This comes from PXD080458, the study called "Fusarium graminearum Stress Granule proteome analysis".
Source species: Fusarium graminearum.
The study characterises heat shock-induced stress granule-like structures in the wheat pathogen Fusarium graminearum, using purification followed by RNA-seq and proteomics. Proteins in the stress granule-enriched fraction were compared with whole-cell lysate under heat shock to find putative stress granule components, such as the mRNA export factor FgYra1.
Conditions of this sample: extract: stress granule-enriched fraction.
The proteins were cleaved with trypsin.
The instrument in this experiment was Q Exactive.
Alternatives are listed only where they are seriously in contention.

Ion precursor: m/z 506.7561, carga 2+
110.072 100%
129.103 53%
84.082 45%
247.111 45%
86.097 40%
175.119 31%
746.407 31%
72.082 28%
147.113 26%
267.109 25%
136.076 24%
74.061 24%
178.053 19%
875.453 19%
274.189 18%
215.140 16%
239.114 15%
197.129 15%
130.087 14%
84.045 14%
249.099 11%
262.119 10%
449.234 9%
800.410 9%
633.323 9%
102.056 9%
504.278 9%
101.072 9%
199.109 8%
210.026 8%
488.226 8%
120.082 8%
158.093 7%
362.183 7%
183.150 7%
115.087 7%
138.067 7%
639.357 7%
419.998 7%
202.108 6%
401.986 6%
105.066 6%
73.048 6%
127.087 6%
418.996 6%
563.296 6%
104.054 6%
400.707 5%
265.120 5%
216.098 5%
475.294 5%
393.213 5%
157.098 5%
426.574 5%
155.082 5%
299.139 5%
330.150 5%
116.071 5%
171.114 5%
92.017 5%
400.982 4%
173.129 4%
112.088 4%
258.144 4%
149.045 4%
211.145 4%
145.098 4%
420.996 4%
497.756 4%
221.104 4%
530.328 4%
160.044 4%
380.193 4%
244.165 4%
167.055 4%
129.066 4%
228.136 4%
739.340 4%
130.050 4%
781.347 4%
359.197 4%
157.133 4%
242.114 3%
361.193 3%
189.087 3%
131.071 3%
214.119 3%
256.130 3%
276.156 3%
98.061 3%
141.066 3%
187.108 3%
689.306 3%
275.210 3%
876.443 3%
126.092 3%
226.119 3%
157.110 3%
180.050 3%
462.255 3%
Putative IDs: {"HELETEVR": "99%"}
Elemental formula: C42H69N13O16 | Calculated mass: 1011.4985 Da | Mass error: -0.9 ppm | Bond coverage: 6 of 7 | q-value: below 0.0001 | From protein: Nucleoporin Nup54 alpha-helical domain-containing protein (FUG_LOCUS187944, A0A2H3FTC9) | Position in protein: 184-191 | Observed mass: 1011.498 Da | Order not shown by the fragments: T5-E6
Labelled peaks:
- 110.072: immonium H
- 86.097: immonium L/I
- 175.119: y(1)
- 746.407: y(6)
- 72.082: immonium V
- 267.109: b(2)
- 74.061: immonium T
- 875.453: y(7)
- 274.189: y(2)
- 239.114: a(2)
- 84.045: immonium E-H2O
- 249.099: b(2)-H2O
- 633.323: y(5)
- 102.056: immonium E
- 504.278: y(4)
- 158.093: y(1)-NH3
- 362.183: b(3)-H2O
- 112.088: immonium R-NH3
- 497.756: precursor-H2O++
- 380.193: b(3)
- 739.340: b(6)
- 157.110: y(1)-H2O